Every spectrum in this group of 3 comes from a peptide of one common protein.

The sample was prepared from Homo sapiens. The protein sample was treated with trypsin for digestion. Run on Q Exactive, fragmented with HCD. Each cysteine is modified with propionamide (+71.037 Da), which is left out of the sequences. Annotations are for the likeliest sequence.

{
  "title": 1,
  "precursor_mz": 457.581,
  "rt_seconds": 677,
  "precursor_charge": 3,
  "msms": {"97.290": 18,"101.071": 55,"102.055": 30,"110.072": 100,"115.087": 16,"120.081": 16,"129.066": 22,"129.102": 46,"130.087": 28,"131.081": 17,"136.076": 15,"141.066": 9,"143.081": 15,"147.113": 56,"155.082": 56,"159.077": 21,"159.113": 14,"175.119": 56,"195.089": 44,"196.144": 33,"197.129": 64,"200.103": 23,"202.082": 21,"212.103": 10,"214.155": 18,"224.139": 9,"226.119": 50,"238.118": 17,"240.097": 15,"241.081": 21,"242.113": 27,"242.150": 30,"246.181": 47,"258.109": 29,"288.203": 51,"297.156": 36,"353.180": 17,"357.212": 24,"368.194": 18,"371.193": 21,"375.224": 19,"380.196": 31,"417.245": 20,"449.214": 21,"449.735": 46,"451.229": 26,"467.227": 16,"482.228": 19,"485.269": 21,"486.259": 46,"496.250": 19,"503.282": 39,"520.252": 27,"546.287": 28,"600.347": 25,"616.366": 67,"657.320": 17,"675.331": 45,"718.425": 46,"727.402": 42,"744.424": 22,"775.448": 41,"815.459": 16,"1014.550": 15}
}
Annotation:
- y1, 147.113
- y2, 246.181
- y3, 375.224
- y4, 503.282
- y5, 616.366
- y6, 744.424
- y7, 815.459
- y10, 1014.550
- b2, 159.077
- y1-H2O, 129.102
- y1-NH3, 130.087
- y3-H2O, 357.212
- y4-H2O, 485.269
- y4-NH3, 486.259
- y6-NH3, 727.402
- b2-H2O, 141.066
- b3-H2O, 242.113
- b6-H2O, 467.227
- a2, 131.081
- int. GAA, 200.103
- int. PGA, 226.119
- int. PGAA, 297.156
- int. IQE-H2O, 353.180
- int. PGAAA, 368.194
- int. IQE, 371.193
- int. PGAAAQ, 496.250
- immonium Q, 101.071
- immonium E, 102.055
Best hit: ASTPGAAAQIQEVK
Match confidence: 99%

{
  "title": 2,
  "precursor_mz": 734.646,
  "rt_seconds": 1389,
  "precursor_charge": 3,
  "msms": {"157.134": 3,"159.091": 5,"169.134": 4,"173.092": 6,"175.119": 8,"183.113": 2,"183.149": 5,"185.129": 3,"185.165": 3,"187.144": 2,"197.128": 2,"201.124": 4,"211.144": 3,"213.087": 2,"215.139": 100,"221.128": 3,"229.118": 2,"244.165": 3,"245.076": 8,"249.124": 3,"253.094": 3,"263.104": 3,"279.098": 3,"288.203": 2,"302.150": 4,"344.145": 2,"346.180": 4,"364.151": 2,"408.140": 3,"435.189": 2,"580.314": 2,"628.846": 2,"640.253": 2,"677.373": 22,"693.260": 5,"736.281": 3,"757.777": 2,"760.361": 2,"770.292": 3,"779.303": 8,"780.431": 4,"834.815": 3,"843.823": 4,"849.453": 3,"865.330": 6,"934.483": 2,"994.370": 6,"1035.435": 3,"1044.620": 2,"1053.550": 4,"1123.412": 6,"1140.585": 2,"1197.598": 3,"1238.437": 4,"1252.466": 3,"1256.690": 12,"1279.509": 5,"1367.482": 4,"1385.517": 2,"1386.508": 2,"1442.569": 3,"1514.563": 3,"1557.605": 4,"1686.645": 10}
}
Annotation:
- y2, 215.139
- y3, 346.180
- y7, 760.361
- b2, 173.092
- b4, 435.189
- b9, 1035.435
- b11, 1279.509
- b11^2+, 640.253
- b12, 1442.569
- b13, 1557.605
- b13^2+, 779.303
- b14, 1686.645
- b14^2+, 843.823
- y2-H2O, 197.128
- b3-H2O, 302.150
- b13-H2O^2+, 770.292
- b14-H2O^2+, 834.815
- int. EV-CO, 201.124
- int. TF-CO, 221.128
- int. EV, 229.118
- int. DE, 245.076
- int. TF, 249.124
- int. FD, 263.104
- int. YD, 279.098
- int. DEV, 344.145
- int. TFD, 364.151
- int. DEY, 408.140
Best hit: ATFDEEEGRDEYDEVAMPV
Match confidence: 99%

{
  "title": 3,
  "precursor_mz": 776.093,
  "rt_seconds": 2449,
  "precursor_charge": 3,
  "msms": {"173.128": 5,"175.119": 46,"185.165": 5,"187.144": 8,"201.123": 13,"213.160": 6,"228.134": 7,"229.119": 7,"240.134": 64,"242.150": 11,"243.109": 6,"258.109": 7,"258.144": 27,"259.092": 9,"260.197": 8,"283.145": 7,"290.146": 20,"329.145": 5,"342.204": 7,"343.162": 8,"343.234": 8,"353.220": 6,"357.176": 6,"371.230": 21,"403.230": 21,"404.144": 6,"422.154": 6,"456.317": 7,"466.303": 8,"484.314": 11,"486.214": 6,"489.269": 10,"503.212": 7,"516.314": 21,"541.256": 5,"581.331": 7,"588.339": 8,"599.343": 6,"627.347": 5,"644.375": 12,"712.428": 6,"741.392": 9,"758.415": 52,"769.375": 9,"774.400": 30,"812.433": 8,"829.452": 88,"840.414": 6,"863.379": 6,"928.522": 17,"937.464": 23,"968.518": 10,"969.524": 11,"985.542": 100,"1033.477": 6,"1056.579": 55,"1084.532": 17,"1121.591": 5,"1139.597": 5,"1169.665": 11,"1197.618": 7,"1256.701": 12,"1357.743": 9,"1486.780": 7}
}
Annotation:
- y1, 175.119
- y2, 290.146
- y3, 403.230
- y4, 516.314
- y5, 644.375
- y6, 758.415
- y7, 829.452
- y8, 928.522
- y9, 985.542
- y10, 1056.579
- y11, 1169.665
- y12, 1256.701
- y13, 1357.743
- y14, 1486.780
- b3, 258.144
- b4, 371.230
- b5, 484.314
- b6, 599.343
- b7, 712.428
- b9, 969.524
- y5-NH3, 627.347
- y6-NH3, 741.392
- y7-NH3, 812.433
- y9-NH3, 968.518
- b3-H2O, 240.134
- b4-H2O, 353.220
- b5-H2O, 466.303
- b6-H2O, 581.331
- b11-H2O, 1139.597
- a4, 343.234
- a5, 456.317
- int. TV-CO, 173.128
- int. VL-CO, 185.165
- int. TV, 201.123
- int. VL, 213.160
- int. AGV, 228.134
- int. LD, 229.119
- int. LQ, 242.150
- int. NQ, 243.109
- int. QE, 258.109
- int. LLD, 342.204
- int. DLQ, 357.176
Best hit: GTVLLDLQETSLAGVANQLLDR
Match confidence: 99%
Further peaks fit a co-eluting peptide: EEYVLNDIGVIFYGEVNDIK, charge 3, m/z 777.06; its peaks: b2 259.092, y2 260.197, b3 422.154, y4 489.269, y5 588.339, y7 774.400, b7 863.379, y8 937.464, y9 1084.532, y10 1197.618

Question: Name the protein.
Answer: Band 3 anion transport protein (SLC4A1, P02730).

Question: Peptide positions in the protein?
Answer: GTVLLDLQETSLAGVANQLLDR (117-138), ASTPGAAAQIQEVK (744-757), ATFDEEEGRDEYDEVAMPV (893-911).

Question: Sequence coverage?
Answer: 55 out of 911 residues (6%).